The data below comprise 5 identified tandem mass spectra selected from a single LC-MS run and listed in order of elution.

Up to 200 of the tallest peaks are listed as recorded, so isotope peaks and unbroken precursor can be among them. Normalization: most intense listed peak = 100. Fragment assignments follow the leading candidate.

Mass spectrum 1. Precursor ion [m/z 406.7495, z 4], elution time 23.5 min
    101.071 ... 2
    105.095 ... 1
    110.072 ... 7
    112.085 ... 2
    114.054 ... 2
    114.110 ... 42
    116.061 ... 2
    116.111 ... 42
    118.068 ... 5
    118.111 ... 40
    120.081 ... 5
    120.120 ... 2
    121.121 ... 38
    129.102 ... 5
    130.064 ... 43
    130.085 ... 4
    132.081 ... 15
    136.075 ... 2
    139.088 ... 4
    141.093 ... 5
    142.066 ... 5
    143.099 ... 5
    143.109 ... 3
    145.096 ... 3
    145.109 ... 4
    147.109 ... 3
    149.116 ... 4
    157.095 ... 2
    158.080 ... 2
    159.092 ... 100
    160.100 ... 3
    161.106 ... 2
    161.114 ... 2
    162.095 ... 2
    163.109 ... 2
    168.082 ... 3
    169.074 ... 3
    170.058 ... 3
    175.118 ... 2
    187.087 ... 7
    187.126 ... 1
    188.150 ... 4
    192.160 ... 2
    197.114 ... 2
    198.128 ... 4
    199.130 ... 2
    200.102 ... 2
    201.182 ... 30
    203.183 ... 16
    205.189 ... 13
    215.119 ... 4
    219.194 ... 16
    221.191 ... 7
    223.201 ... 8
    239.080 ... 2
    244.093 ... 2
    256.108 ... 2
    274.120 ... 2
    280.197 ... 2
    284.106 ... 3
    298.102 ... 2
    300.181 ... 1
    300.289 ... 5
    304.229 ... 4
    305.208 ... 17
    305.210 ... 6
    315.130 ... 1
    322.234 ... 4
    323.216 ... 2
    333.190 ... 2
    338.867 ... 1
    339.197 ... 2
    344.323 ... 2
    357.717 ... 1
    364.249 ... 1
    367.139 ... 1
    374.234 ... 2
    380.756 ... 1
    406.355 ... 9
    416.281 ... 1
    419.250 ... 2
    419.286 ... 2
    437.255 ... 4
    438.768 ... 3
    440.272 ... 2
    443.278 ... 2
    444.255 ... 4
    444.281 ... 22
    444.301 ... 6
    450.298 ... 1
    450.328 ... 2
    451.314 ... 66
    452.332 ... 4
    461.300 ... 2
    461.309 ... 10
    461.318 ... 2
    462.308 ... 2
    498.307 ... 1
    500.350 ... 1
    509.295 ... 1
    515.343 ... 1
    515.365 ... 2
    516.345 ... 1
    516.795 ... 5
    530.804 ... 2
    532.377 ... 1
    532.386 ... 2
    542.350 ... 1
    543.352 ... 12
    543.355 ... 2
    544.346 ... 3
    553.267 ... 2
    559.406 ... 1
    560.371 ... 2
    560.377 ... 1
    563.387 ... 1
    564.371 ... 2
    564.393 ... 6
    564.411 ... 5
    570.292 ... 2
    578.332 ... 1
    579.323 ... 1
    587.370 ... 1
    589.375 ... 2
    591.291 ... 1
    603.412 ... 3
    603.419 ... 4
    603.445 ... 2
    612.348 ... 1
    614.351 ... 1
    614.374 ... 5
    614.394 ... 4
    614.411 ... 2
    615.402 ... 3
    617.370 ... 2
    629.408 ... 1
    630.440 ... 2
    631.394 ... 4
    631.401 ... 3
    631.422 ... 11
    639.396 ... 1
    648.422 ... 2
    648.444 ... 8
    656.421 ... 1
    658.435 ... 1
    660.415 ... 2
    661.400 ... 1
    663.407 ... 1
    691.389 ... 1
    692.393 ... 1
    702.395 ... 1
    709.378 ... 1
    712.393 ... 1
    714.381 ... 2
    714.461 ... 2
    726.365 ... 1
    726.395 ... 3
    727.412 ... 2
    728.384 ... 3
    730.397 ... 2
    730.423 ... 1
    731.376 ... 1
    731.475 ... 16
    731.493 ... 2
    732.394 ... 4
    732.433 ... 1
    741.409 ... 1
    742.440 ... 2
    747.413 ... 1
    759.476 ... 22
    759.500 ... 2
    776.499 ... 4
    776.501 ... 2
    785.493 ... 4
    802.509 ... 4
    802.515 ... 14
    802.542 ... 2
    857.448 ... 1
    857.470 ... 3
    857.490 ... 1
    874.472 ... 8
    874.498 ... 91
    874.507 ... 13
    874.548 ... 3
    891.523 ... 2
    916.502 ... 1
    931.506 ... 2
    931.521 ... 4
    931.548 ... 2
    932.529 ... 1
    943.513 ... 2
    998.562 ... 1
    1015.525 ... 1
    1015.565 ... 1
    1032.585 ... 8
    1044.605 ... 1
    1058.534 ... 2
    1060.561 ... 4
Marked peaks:
- 451.314: y1
- 564.411: y2
- 461.318: b1
- 560.371: b2
- 631.422: b3
- 759.476: b4
- 874.507: b5
- 530.804: b6(2+)
- 543.352: b2-NH3
- 614.394: b3-NH3
- 742.440: b4-NH3
- 857.470: b5-NH3
- 578.332: b7-H2O(2+)
- 532.386: a2
- 603.419: a3
- 315.130: int. AQD
- 101.071: immonium Q
- 159.092: immonium W
- 114.110: tag reporter
- 116.111: tag reporter
- 118.111: tag reporter
- 120.120: tag reporter
- 121.121: tag reporter
Possible sequences: {"[iTRAQ8plex]-RVAQDWLK[iTRAQ8plex]": "99%"}
Precursor mass error: -1.8 ppm | Species: Felis catus | Neutral mass: 1622.969 Da

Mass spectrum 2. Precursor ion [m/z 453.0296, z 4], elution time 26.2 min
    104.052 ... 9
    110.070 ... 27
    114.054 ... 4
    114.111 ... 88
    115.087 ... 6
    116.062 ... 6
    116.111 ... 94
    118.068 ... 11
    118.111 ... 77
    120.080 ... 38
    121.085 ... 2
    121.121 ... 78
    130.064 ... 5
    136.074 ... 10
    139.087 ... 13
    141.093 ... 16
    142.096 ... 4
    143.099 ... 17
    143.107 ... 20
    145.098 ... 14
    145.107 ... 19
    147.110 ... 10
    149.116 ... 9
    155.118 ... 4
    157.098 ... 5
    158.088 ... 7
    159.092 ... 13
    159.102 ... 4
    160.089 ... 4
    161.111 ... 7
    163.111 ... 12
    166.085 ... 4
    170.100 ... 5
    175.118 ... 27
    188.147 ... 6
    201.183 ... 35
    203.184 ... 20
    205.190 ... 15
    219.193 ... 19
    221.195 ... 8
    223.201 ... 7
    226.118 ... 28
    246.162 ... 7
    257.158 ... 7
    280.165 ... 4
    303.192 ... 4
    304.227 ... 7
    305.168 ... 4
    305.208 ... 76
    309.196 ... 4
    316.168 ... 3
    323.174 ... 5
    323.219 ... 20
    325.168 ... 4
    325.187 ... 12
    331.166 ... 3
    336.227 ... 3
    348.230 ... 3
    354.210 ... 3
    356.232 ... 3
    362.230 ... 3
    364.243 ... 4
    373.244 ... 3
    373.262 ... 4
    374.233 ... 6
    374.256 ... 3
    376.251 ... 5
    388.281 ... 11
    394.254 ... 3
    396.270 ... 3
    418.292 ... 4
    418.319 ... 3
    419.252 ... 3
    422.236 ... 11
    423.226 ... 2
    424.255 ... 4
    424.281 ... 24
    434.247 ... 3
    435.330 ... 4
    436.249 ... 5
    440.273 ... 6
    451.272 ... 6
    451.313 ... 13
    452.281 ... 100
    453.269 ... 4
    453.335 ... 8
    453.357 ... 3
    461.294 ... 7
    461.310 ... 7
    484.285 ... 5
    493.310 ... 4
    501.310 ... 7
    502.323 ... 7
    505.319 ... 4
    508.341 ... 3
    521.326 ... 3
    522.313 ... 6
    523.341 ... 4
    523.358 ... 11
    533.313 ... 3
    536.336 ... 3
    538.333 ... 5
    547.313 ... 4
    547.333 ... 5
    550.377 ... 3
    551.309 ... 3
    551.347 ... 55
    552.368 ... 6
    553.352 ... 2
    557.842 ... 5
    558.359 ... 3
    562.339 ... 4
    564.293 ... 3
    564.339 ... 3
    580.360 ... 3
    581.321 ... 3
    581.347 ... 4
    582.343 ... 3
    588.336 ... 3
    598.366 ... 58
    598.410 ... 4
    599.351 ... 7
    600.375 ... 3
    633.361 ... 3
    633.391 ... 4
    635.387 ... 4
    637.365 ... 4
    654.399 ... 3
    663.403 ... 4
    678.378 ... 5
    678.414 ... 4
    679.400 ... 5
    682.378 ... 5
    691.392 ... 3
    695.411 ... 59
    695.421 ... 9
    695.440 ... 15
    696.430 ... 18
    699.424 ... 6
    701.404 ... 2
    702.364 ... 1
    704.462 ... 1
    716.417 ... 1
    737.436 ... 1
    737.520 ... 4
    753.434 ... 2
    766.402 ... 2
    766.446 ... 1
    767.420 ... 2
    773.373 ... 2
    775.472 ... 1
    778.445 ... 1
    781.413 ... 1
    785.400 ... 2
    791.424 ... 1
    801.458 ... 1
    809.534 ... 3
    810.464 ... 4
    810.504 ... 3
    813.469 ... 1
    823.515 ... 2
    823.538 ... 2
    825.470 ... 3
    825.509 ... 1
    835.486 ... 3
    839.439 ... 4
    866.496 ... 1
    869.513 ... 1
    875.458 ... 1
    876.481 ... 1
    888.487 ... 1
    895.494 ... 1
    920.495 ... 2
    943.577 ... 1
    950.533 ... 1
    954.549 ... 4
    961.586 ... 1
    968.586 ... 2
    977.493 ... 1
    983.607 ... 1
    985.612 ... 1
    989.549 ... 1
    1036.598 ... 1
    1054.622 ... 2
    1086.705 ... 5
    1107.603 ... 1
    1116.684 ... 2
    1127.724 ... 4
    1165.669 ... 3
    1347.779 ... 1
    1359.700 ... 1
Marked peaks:
- 175.118: y1
- 373.262: y3
- 501.310: y4
- 598.366: y5
- 695.421: y6
- 1127.724: y7
- 551.347: b2
- 682.378: b3
- 557.842: b4(2+)
- 257.158: y2-NH3
- 356.232: y3-NH3
- 484.285: y4-NH3
- 581.347: y5-NH3
- 678.378: y6-NH3
- 424.281: a1
- 523.358: a2
- 654.399: a3
- 325.187: int. PQV
- 422.236: int. PPQV
- 424.255: int. PQVV
- 104.052: immonium M
- 114.111: tag reporter
- 116.111: tag reporter
- 118.111: tag reporter
- 121.121: tag reporter
Possible sequences: {"[iTRAQ8plex]-FVMK[iTRAQ8plex]PPQVVR": "99%"}
Precursor mass error: -3.5 ppm | Species: Felis catus | Neutral mass: 1808.089 Da

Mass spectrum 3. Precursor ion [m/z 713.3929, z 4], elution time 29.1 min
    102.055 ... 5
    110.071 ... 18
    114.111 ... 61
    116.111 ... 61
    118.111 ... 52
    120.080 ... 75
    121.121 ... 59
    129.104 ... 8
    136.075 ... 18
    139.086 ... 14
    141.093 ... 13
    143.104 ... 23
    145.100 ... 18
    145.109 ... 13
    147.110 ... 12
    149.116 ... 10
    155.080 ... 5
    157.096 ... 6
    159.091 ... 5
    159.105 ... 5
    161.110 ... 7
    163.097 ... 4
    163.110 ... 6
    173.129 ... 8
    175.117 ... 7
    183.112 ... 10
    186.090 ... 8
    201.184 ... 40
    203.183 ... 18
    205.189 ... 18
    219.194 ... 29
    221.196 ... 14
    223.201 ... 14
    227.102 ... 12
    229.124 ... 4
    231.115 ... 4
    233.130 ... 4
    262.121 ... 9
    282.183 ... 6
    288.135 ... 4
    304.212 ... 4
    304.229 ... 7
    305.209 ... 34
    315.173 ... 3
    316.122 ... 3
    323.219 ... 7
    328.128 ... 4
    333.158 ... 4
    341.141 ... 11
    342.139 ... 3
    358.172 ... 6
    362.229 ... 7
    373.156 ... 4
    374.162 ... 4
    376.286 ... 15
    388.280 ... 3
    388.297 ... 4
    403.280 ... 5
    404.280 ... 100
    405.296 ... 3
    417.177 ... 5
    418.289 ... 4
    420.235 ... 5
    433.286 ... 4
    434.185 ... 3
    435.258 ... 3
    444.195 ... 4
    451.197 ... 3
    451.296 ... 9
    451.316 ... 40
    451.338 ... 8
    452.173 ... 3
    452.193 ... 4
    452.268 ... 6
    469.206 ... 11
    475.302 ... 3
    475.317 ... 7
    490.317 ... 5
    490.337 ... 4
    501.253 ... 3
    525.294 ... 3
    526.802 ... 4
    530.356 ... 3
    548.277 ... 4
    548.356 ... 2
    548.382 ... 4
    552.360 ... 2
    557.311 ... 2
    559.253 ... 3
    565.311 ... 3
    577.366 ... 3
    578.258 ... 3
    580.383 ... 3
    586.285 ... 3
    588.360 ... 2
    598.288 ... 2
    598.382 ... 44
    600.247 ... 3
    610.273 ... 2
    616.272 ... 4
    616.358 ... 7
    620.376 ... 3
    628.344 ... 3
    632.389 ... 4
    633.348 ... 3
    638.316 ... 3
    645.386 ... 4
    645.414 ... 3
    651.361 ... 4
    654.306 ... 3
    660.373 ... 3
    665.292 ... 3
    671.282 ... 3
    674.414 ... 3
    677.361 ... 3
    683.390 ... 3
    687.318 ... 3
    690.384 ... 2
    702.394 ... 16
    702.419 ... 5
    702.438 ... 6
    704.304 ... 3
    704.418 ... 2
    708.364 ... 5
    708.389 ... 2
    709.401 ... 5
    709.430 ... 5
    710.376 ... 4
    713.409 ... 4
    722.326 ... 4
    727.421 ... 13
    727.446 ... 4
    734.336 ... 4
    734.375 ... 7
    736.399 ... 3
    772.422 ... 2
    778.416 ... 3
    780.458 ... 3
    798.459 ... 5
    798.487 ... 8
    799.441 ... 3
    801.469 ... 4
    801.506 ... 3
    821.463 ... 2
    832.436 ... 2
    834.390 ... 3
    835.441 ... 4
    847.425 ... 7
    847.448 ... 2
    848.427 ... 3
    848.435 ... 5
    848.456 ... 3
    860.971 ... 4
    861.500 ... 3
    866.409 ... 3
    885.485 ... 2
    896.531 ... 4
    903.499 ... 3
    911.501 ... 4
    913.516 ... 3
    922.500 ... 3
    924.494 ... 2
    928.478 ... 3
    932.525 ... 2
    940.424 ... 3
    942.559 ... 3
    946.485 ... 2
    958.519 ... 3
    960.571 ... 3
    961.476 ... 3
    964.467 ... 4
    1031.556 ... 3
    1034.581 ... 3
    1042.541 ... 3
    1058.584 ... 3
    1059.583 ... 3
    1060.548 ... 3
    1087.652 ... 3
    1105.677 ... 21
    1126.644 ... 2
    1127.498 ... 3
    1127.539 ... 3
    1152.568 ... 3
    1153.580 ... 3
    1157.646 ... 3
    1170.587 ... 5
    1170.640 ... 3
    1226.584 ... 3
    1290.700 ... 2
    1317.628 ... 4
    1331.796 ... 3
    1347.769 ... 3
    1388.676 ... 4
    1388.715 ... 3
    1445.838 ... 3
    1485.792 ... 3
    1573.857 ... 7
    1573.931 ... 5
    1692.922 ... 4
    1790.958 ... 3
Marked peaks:
- 451.316: y1
- 598.382: y2
- 727.421: y3
- 798.459: y4
- 404.280: b1
- 616.358: b3
- 1105.677: b5
- 1573.857: b9
- 860.971: b10(2+)
- 780.458: y4-H2O
- 1042.541: y6-NH3
- 1388.715: y9-NH3
- 1087.652: b5-H2O
- 376.286: a1
- 588.360: a3
- 341.141: int. PEN
- 616.272: int. PENQF
- 102.055: immonium E
- 305.209: cleaved tag
- 114.111: tag reporter
- 116.111: tag reporter
- 118.111: tag reporter
- 121.121: tag reporter
Possible sequences: {"[iTRAQ8plex]-VPDGK[iTRAQ8plex]PENQFAFNAEFK[iTRAQ8plex]": "99%"}
Precursor mass error: -1.9 ppm | Species: Felis catus | Neutral mass: 2849.542 Da

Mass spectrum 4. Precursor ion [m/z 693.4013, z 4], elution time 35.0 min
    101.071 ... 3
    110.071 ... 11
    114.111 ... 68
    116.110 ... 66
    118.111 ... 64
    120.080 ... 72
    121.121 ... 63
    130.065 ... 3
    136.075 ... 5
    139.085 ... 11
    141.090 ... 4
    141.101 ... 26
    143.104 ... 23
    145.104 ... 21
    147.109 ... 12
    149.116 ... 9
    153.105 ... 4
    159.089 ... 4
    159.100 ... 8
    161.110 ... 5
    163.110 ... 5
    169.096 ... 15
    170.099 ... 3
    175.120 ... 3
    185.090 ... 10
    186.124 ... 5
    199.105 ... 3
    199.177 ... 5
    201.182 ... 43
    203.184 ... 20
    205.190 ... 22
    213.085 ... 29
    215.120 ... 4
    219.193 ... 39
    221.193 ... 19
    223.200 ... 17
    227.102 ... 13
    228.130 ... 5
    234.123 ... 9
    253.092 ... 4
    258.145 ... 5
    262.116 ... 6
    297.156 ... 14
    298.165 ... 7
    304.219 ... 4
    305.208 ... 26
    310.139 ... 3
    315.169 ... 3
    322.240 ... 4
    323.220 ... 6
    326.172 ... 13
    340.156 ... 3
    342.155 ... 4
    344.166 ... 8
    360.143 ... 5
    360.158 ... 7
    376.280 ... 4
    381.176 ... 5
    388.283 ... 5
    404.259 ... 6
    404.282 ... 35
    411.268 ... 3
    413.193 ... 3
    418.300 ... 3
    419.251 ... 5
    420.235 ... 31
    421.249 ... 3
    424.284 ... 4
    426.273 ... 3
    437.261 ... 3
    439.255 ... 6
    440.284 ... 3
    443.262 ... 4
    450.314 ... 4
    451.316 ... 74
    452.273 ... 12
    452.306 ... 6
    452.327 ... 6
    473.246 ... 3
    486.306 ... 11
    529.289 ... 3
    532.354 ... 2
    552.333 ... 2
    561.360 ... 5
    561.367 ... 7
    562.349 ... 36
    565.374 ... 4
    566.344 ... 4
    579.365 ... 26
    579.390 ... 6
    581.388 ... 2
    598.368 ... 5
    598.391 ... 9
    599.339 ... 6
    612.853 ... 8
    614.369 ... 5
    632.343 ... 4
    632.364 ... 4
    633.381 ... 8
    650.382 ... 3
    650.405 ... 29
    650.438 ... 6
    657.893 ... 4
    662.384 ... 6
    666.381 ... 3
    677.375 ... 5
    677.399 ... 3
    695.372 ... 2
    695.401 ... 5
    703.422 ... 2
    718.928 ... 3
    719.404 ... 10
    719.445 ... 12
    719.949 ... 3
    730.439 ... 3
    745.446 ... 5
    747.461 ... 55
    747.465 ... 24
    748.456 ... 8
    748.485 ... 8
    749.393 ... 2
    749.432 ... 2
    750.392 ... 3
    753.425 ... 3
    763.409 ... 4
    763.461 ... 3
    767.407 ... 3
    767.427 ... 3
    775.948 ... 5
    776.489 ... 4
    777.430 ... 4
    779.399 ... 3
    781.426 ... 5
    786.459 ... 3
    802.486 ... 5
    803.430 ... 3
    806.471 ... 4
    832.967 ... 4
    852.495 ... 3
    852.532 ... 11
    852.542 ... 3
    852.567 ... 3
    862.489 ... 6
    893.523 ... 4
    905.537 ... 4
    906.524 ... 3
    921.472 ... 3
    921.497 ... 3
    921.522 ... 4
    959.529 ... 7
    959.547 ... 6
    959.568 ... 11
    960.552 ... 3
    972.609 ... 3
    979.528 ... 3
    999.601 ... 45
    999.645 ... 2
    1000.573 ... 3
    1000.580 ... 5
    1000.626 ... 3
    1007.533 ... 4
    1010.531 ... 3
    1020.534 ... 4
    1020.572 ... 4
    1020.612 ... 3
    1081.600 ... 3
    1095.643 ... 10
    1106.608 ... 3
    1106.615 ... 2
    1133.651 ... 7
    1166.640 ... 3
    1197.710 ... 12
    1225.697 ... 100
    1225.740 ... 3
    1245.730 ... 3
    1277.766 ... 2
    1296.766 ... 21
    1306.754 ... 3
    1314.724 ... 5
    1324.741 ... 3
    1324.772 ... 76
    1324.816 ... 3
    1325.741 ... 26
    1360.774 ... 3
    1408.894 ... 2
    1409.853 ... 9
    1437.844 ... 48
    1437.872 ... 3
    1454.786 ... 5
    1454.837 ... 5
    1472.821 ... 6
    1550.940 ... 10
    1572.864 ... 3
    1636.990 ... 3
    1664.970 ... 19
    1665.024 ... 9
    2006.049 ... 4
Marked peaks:
- 451.316: y1
- 579.365: y2
- 650.405: y3
- 747.465: y4
- 862.489: y5
- 959.547: y6
- 1106.608: y7
- 420.235: b1
- 852.532: b2
- 999.601: b3
- 1225.697: b5
- 1324.772: b6
- 1437.844: b7
- 719.445: b7(2+)
- 1550.940: b8
- 1664.970: b9
- 906.524: b10(2+)
- 561.360: y2-H2O
- 562.349: y2-NH3
- 633.381: y3-NH3
- 730.439: y4-NH3
- 1306.754: b6-H2O
- 1197.710: a5
- 1296.766: a6
- 1409.853: a7
- 297.156: int. PAQ
- 310.139: int. PDP
- 381.176: int. PDPA
- 439.255: int. PEVI
- 440.284: int. VIIN
- 552.333: int. PEVII
- 666.381: int. PEVIIN
- 806.471: int. K[iTRAQ8plex]FPE
- 101.071: immonium Q
- 114.111: tag reporter
- 116.110: tag reporter
- 118.111: tag reporter
- 121.121: tag reporter
- 719.949: b7(2+) M+1
- 960.552: y6 M+1
Possible sequences: {"[iTRAQ8plex]-DK[iTRAQ8plex]FPEVIINFPDPAQK[iTRAQ8plex]": "99%"}
Precursor mass error: -2.6 ppm | Species: Felis catus | Neutral mass: 2769.576 Da

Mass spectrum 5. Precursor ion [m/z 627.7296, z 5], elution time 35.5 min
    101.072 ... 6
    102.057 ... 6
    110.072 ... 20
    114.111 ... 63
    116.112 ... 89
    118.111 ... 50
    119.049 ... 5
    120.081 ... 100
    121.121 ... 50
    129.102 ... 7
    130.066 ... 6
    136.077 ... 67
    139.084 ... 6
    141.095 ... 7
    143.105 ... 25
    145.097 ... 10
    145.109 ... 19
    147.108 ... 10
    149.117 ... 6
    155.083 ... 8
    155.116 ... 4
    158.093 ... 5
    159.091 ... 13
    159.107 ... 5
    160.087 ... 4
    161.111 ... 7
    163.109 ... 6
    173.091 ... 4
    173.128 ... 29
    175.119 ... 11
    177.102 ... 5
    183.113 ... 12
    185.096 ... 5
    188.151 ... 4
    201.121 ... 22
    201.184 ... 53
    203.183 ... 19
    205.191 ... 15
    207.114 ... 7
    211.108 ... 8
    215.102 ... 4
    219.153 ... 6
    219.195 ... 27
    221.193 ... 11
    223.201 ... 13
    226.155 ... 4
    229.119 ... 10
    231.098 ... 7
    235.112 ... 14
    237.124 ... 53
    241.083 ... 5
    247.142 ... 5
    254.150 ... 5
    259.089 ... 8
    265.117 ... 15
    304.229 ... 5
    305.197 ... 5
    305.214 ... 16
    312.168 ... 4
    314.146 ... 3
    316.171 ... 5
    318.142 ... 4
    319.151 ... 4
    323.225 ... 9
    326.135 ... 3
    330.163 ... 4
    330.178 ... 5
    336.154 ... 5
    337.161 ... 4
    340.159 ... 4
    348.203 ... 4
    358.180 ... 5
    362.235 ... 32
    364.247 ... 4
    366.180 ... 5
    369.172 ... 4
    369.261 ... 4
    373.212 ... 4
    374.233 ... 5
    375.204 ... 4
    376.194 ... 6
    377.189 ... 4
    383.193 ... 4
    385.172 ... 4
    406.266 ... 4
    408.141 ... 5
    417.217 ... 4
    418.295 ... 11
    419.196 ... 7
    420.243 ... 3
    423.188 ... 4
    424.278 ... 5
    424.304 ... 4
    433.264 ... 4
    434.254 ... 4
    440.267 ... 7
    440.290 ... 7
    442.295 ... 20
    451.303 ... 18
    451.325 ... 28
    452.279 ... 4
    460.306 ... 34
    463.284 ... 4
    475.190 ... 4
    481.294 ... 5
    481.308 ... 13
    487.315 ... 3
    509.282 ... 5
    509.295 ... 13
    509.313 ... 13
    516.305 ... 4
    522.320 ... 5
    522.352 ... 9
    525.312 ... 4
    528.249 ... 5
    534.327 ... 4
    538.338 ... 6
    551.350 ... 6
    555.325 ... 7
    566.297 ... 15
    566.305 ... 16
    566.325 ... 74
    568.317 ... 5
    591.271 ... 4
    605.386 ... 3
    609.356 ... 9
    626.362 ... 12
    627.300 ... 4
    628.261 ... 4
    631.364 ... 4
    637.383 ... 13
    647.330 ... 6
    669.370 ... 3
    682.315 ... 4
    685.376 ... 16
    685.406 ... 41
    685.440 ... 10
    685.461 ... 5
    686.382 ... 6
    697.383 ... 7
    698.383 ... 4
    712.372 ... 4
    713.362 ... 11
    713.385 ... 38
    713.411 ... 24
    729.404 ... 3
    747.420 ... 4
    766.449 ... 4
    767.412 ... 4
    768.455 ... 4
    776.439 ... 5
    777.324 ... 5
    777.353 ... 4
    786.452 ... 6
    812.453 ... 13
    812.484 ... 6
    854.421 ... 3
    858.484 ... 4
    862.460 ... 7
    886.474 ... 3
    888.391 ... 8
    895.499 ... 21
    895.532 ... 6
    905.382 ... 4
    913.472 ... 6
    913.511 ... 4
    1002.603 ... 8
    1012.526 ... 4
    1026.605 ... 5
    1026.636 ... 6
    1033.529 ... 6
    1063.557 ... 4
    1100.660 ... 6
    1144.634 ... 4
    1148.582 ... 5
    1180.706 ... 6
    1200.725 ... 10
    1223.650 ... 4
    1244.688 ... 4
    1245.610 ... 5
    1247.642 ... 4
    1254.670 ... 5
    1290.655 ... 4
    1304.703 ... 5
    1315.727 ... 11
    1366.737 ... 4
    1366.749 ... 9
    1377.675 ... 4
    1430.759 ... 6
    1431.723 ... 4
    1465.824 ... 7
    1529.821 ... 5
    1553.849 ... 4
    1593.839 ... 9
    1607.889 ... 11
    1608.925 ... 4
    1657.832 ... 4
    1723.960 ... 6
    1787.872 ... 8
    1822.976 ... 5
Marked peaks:
- 451.325: y1
- 685.440: y3
- 1026.605: y6
- 1244.688: y8
- 1315.727: y9
- 1430.759: y10
- 1529.821: y11
- 1787.872: y13
- 362.235: b1
- 509.295: b2
- 566.325: b3
- 713.385: b4
- 812.453: b5
- 913.511: b6
- 895.532: y5-NH3
- 1366.749: y10-CH4SO
- 1465.824: y11-CH4SO
- 1822.976: y14-CH4SO
- 895.499: b6-H2O
- 481.308: a2
- 538.338: a3
- 336.154: int. TYA
- 110.072: immonium H
- 136.077: immonium Y
- 305.214: cleaved tag
- 114.111: tag reporter
- 116.112: tag reporter
- 118.111: tag reporter
- 121.121: tag reporter
Possible sequences: {"[iTRAQ8plex]-GFGFVTYATVEEVDAAM[Oxidation]NARPHK[iTRAQ8plex]": "90%"}
Precursor mass error: -0.0 ppm | Neutral mass: 3133.612 Da

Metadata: Sample from Felis catus. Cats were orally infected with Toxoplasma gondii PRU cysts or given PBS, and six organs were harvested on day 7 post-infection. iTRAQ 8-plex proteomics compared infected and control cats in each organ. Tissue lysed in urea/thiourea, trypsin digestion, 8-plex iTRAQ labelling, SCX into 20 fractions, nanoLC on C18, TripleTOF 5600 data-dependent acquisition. The enzyme used for digestion was trypsin. The mass spectrometer was TripleTOF 5600.